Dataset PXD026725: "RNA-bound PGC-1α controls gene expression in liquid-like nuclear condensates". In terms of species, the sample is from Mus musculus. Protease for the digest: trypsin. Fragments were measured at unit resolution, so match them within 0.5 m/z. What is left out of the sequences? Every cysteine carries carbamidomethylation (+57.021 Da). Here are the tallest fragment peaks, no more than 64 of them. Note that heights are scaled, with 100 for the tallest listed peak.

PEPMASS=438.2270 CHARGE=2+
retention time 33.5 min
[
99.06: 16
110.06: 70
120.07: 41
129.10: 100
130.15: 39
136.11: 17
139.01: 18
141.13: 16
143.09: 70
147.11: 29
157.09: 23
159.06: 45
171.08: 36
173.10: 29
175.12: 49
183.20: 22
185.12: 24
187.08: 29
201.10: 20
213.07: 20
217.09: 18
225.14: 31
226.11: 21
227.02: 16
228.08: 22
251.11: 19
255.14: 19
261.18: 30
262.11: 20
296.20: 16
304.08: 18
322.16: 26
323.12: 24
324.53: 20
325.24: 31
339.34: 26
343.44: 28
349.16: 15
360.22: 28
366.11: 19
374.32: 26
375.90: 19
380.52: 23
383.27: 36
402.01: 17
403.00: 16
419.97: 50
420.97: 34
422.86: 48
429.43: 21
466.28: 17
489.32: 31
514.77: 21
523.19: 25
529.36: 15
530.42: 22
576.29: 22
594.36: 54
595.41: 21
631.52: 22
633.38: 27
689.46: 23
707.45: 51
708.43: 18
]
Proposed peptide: DALSDLNK (prob. 90%)
Mods: none
Molecular formula: C36H62N10O15
Matched intensity: 20%
Taxon: Mus musculus
Residues whose order the peaks leave open: D1-A2
Annotation: y1 = 147.11, y2 = 261.18, y3 = 374.32, y4 = 489.32, y5 = 576.29, y6 = 689.46, b2 = 187.08, y1-H2O = 129.10, a2 = 159.06, precursor-H2O(2+) = 429.43